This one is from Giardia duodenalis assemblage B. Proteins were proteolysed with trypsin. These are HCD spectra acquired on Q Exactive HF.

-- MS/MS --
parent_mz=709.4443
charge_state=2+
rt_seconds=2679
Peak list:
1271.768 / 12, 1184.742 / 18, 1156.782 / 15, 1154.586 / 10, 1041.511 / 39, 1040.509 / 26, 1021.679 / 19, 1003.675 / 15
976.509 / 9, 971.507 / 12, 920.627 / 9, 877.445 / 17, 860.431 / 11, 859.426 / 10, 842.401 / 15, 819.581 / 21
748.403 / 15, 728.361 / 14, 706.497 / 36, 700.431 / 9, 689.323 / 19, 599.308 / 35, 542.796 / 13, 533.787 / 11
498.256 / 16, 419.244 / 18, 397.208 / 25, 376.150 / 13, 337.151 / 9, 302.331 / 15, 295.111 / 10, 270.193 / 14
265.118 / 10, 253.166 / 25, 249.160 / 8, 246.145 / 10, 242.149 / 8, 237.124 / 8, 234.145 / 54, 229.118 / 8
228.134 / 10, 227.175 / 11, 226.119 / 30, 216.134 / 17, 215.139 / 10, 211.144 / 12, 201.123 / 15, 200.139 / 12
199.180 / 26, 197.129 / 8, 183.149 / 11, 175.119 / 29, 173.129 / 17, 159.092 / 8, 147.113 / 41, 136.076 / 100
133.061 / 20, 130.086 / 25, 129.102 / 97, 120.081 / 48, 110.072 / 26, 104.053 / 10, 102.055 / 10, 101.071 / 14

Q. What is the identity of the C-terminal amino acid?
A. Residue: lysine (K).

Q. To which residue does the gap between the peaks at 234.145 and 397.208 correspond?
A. Difference 163.063, in line with tyrosine (Y) (residue mass 163.063).

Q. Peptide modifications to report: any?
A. Modifications to report: none.

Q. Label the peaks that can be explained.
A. imm Y 136.076; y1-H2O 129.102; y2 234.145; y1 147.113; b6 706.497; y5 599.308; y1-NH3 130.086; b2-NH3 253.166; y3 397.208; b7 819.581; b9 1021.679; b10 1184.742; y2-H2O 216.134; y4 498.256; b9-H2O 1003.675; b2 270.193; b11 1271.768; prec-H2O++ 700.431; b8 920.627

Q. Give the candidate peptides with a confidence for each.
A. IRLPLIITTYSK (firm, 99%)
Probably mixed in: LRDVDENKLYETIDMLR [z=3] - y1 175.119; y3 419.244; b6 728.361; y6 748.403; b7 842.401; y7 877.445; y8 1040.509